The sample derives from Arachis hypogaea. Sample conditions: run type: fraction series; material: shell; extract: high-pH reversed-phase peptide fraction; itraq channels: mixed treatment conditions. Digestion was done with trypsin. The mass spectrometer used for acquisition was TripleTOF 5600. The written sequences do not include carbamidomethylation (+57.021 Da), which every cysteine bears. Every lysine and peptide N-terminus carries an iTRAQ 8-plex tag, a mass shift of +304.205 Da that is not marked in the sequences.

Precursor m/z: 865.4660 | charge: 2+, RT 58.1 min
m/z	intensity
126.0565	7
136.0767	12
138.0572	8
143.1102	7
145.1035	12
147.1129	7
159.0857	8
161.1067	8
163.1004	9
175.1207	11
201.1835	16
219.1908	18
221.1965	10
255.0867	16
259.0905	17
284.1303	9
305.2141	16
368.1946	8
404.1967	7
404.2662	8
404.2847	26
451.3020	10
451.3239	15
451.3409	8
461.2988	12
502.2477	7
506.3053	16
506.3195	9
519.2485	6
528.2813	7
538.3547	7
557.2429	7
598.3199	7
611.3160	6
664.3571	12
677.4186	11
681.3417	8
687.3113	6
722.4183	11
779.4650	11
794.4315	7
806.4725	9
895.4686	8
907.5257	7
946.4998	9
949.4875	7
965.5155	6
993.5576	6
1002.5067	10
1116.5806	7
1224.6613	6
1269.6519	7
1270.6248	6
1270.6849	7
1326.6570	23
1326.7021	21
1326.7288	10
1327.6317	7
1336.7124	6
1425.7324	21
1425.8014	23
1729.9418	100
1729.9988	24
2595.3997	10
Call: VGPGISFFDAIFR (prob. 90%)
Modified residues: only the fixed ones | Elemental formula: C76[13C]7H124N19[15N]O20 | Explained intensity: 30% | Measured neutral mass: 1728.917 Da | Order not fixed by the main ion series: P3-I5, S6-D9, A10-F12
What each peak is: 175.12: y1, 305.21: cleaved tag, 404.28: b1, 461.30: b2, 506.31: y4, 1002.51: y8, 1224.66: b9, 1269.65: y11, 1326.70: y12, 1729.94: precursor